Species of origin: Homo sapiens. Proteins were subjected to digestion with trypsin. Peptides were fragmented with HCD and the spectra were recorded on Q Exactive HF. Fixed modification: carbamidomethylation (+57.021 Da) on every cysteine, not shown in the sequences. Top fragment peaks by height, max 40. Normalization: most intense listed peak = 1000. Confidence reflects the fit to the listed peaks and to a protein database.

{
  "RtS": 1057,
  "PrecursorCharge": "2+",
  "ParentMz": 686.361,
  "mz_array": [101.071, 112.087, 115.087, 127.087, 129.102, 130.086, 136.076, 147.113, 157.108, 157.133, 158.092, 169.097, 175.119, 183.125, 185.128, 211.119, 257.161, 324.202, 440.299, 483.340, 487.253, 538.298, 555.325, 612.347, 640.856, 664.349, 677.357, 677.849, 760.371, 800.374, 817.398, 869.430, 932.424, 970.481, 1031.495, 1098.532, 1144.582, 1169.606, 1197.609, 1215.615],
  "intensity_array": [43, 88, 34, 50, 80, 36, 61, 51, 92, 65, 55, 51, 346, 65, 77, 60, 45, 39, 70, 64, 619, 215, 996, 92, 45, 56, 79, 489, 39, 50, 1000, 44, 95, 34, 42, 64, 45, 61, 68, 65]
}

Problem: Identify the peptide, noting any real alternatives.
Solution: RALVDGPCTQVR
ID confidence: 0.99

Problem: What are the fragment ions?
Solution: 101.07 -> Q immonium, 112.09 -> R-NH3 immonium, 157.11 -> y1-H2O, 157.13 -> int(AL-CO), 158.09 -> y1-NH3, 175.12 -> y1, 185.13 -> int(AL), 211.12 -> b2-NH3, 257.16 -> y2-NH3, 324.20 -> b3-NH3, 440.30 -> b4, 538.30 -> b5-NH3, 555.33 -> b5, 612.35 -> b6, 677.36 -> p-H2O 2+, 677.85 -> p-NH3 2+, 760.37 -> y6, 800.37 -> y7-NH3, 817.40 -> y7, 869.43 -> b8, 932.42 -> y8, 970.48 -> b9, 1031.50 -> y9, 1098.53 -> b10, 1144.58 -> y10, 1169.61 -> a11, 1197.61 -> b11, 1215.62 -> y11

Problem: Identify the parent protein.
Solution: Large ribosomal subunit protein eL14 (RPL14, P50914), residues 35 to 46.

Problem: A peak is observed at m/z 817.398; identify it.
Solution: m/z 817.398 is assigned as y7, that is, the last 7 residues (GPCTQVR), charge 1+.

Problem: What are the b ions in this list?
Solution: b4, b5, b6, b8, b9, b10 and b11.